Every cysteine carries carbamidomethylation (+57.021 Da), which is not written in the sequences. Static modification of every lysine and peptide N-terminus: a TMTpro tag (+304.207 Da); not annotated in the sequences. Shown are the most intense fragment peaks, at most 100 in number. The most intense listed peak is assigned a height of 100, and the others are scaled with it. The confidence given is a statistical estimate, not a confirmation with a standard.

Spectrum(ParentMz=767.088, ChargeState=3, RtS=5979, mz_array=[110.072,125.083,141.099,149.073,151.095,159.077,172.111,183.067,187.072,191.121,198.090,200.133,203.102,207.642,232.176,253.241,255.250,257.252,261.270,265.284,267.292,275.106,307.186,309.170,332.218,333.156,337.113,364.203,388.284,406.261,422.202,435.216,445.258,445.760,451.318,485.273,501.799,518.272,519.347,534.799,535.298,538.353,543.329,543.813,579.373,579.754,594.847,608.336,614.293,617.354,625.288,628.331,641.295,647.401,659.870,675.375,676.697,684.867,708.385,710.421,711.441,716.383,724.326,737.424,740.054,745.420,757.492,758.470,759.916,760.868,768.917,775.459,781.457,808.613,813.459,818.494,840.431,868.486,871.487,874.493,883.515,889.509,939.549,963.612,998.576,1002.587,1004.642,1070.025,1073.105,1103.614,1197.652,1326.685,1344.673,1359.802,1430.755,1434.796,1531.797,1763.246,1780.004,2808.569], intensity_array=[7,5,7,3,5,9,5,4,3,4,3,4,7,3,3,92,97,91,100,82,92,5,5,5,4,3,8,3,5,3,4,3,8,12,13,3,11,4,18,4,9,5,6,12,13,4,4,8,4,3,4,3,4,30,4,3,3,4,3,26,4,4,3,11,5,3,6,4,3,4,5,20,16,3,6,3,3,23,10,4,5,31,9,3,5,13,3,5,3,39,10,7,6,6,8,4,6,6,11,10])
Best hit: TIQQNITEQASAMQK [almost certain, 99%]
Formula: C85[13C]14H169N23[15N]4O32S | Explained intensity: 18% | Bond coverage: 11 of 14 | Protein's organism: Cricetulus griseus | Order taken from the database: T7-A10
Identified fragments: y(1) = 451.318 | y(2) = 579.373 | y(3) = 710.421 | y(4) = 781.457 | y(5) = 868.486 | b(1) = 406.261 | b(2) = 519.347 | b(3) = 647.401 | b(4) = 775.459 | b(5) = 889.509 | b(6) = 1002.587 | b(5)-H2O = 871.487

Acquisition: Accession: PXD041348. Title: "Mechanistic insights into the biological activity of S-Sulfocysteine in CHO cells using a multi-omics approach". Sample from Cricetulus griseus. Experimental condition: run type: fraction series; strain: CHO-K1 GS; material: cells; extract: tryptic peptides, high pH reversed-phase fraction; fraction: fraction 3. The protein sample was treated with trypsin for digestion. The experiment used timsTOF Pro as its mass spectrometer.